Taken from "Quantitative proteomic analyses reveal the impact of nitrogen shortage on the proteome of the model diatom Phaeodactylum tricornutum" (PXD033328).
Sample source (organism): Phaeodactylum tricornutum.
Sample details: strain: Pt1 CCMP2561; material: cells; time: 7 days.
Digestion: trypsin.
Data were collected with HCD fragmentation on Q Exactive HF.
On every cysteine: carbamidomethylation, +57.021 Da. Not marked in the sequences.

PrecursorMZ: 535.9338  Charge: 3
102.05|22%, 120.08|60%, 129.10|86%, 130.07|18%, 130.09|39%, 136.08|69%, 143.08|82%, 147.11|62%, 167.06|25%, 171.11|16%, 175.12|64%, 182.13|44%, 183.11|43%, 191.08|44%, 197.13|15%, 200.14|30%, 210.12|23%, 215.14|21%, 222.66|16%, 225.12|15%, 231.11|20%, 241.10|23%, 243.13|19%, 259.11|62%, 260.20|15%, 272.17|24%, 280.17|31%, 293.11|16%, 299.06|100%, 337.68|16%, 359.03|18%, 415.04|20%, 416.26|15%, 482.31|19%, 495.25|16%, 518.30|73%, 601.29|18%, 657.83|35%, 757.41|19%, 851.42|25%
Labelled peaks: 175.12 y1 +R; 222.66 y3^2+ +RI; 280.17 y4^2+ +D; 337.68 y5^2+ +D; 495.25 y8^2+ +LSD; 210.12 b2-18; 200.14 a2; 102.05 imm. E
Sequence: QVIEM(+15.99)LSDDDRIR
Match probability: 90%
Modified residues: oxidation on M5 | Calculated mass: 1604.7828 Da | Mass error: -2.0 ppm | Share of listed intensity explained: 16% | Bonds covered: 5 of 12 | Protein: ENTH domain-containing protein (PTTT1_LOCUS5880, A0A8J9T609) | Position in protein: 72-84 | Species: Phaeodactylum tricornutum | Neutral mass: 1604.780 Da | Residues whose order the peaks leave open: Q1-M5, L6-D8, R11-I12